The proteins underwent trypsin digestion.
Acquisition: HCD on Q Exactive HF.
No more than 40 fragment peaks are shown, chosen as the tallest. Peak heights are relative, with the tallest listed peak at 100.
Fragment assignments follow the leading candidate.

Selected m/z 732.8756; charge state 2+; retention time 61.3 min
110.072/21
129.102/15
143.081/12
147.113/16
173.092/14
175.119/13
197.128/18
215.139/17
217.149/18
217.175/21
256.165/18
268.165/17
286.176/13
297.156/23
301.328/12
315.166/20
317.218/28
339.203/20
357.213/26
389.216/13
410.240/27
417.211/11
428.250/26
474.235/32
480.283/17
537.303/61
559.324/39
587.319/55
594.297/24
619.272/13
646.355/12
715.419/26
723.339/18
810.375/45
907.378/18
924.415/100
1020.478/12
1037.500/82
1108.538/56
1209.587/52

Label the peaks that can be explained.
175.119: y1 +R
594.297: y5
723.339: y6 +E
810.375: y7 +S
924.415: y8 +N
1037.500: y9 +L
1108.538: y10 +A
1209.587: y11 +T
143.081: b2 +AA
256.165: b3 +I
357.213: b4 +T
428.250: b5 +A
1020.478: y9-NH3
339.203: b4-H2O
410.240: b5-H2O
173.092: internal-TA
197.128: internal-IT-H2O
215.139: internal-IT
268.165: internal-AIT-H2O
286.176: internal-AIT
297.156: internal-LNS-H2O
315.166: internal-LNS

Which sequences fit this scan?
AAITALNSESNFAR (confidence 99%)

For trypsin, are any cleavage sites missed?
No.

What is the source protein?
Citrate synthase, mitochondrial (Cs, Q9CZU6), residues 170 to 183.